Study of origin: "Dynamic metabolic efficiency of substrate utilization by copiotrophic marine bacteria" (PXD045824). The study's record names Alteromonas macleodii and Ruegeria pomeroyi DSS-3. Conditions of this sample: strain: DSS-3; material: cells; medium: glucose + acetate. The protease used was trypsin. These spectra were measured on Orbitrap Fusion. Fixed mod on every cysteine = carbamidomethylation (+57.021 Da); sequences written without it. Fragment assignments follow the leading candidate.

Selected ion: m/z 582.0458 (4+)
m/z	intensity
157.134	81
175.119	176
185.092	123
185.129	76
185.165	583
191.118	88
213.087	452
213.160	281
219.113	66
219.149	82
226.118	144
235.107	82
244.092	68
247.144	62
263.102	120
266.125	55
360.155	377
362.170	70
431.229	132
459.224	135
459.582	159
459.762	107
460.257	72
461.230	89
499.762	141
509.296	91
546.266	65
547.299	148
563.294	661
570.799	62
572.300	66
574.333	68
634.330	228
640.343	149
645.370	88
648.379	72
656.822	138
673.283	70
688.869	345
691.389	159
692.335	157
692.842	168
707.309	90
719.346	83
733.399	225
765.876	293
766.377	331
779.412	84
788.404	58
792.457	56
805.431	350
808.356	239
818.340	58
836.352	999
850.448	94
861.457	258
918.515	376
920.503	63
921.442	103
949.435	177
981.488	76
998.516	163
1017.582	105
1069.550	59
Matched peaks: 836.352 b7, 563.294 y4, 360.155 internal-PDF, 918.515 y7, 805.431 y6, 688.869 y11(2+), 808.356 a7, 949.435 b8, 175.119 y1, 459.582 y11(3+), 691.389 y5, 640.343 y10(2+), 459.224 internal-PDFV, 459.762 y7(2+), 1017.582 y8, 921.442 a8, 509.296 y8(2+), 707.309 b6, 362.170 internal-DFV, 546.266 y4-NH3, 818.340 b7-H2O, 788.404 y6-NH3
Matches:
1. YNRDGTEIPDFVLNKPQYR (prob. 99%)
Chemical formula: C104H157N29O32
Share of listed intensity explained: 46%
Bond coverage: 10 of 18
From protein: 3-isopropylmalate dehydratase small subunit (leuD, Q5LX07)
Order taken from the database: Y1-T6, D10-F11, P16-Y18